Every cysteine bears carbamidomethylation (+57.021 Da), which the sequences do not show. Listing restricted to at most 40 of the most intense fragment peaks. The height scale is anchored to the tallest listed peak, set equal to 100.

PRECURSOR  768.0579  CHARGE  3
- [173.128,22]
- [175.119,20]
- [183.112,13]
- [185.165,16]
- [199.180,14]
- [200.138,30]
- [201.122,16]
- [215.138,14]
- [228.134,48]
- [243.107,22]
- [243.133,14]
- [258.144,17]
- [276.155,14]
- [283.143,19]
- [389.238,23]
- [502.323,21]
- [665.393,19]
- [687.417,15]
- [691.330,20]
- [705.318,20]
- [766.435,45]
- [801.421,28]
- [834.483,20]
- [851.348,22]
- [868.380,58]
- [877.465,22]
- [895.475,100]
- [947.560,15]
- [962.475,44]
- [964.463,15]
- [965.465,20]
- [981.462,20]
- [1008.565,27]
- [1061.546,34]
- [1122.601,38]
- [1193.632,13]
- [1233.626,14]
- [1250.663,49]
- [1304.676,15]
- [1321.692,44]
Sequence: INFDASGYIAGANIETYLLEK (99%)
Modifications: none
Mass error: -0.4 ppm
Cleavages seen: 14 of 20
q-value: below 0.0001
Neutral mass: 2301.152 Da
Ions assigned: {"y2": 276.155, "y3": 389.238, "y4": 502.323, "y5": 665.393, "y6": 766.435, "y7": 895.475, "y8": 1008.565, "y9": 1122.601, "y10": 1193.632, "y11": 1250.663, "y12": 1321.692, "b2": 228.134, "b7": 705.318, "b8": 868.380, "b9": 981.462, "y2-H2O": 258.144, "y7-H2O": 877.465, "y11-NH3": 1233.626, "y12-NH3": 1304.676, "b8-NH3": 851.348, "a2": 200.138, "int IE-CO": 215.138, "int GAN": 243.107, "int IE": 243.133}

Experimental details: Taxonomy: Nasonia vitripennis. The peptides come from proteins digested with trypsin. The mass spectrometer was Q Exactive HF.